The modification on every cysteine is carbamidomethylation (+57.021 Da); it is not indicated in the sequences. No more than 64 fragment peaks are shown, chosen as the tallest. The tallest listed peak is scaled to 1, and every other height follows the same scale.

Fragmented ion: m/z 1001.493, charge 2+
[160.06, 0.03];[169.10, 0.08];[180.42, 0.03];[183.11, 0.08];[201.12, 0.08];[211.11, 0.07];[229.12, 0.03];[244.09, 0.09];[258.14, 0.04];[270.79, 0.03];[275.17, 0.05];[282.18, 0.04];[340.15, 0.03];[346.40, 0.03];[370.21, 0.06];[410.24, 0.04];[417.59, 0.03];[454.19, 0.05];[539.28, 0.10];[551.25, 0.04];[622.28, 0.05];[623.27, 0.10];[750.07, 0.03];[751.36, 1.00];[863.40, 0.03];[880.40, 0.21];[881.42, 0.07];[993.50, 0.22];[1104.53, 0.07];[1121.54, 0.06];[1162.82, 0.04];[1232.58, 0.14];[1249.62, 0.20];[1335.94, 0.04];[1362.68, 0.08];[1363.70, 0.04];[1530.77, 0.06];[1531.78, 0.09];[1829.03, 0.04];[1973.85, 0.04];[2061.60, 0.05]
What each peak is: y2+ +QK 275.17, y4+ +TY 539.28, y6+ +PD 751.36, y7+ +E 880.40, y8+ +I 993.50, y9+ +Q 1121.54, y10+ +Q 1249.62, y11+ +L 1362.68, y13+ +PA 1530.77, b2+ +EV 229.12, b8+ 881.42, y2-NH3+ 258.14, y9-NH3+ 1104.53, y10-NH3+ 1232.58, b2-H2O+ 211.11, b3-H2O+ 340.15, b4-H2O+ 454.19, b5-H2O+ 551.25, b6-H2O+ 622.28, b6-NH3+ 623.27, a2+ 201.12, internal-PA 169.10, internal-EN 244.09, internal-PAL 282.18, internal-LQQ 370.21, internal-PALQ 410.24, y13+ isotope 1531.78
Rank 1: EVENPALQQIEPDTYQK
Match probability: 0.99
Other contenders: none
Formula: C87H136N22O32
Monoisotopic mass: 2000.9691 Da
Matched intensity: 85%
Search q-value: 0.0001
Species: Nitrososphaera viennensis
Observed mass: 2000.971 Da
Order not shown by the fragments: E1-V2, E3-N4, P5-A6, P12-D13, T14-Y15, Q16-K17

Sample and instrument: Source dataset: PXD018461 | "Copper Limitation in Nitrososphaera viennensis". The sample was obtained from Nitrososphaera viennensis EN76. The proteins had been digested by trypsin. Instrument | Q Exactive Plus. Fragment m/z values are singly charged equivalents where a charge could be assigned, and as recorded otherwise.